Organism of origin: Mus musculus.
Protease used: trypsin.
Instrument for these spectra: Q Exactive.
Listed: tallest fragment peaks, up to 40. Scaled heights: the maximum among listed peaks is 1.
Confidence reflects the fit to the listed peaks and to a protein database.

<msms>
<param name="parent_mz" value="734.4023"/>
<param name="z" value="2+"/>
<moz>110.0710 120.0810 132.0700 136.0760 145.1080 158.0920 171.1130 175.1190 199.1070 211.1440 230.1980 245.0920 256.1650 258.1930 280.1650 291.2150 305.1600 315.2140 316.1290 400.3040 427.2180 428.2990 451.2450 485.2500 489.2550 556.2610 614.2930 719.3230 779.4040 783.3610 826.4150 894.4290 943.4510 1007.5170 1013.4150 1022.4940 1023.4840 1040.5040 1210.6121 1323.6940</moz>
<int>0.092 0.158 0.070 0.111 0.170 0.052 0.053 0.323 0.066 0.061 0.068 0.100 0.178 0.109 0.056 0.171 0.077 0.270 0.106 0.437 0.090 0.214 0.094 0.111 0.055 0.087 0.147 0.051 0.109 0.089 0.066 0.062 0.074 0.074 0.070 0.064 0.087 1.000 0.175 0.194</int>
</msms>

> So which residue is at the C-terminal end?
It is arginine (R).

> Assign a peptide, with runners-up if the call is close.
[+144.1021]-LGIPTVEEYFR (confidence 0.99)

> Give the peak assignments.
* 120.0810 = immonium F
* 136.0760 = immonium Y
* 145.1080 = intact tag
* 158.0920 = y1-17
* 171.1130 = int(GI)
* 175.1190 = y1
* 199.1070 = int(PT)
* 211.1440 = int(IP)
* 230.1980 = a1
* 258.1930 = b1
* 305.1600 = y2-17
* 315.2140 = b2
* 400.3040 = a3
* 427.2180 = int(PTVE)
* 428.2990 = b3
* 485.2500 = y3
* 556.2610 = int(PTVEE)
* 614.2930 = y4
* 719.3230 = int(PTVEEY)
* 943.4510 = y7
* 1022.4940 = y8-18
* 1023.4840 = y8-17
* 1040.5040 = y8
* 1210.6121 = y10

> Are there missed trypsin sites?
Count: 0.

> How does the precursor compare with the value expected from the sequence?
The mass error is +0.6 ppm, as the calculated m/z is 734.4018.

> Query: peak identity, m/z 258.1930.
The peak at m/z 258.1930 belongs to b1, i.e. the first residue (L), charge 1+.

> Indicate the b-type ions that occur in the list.
b1, b2 and b3.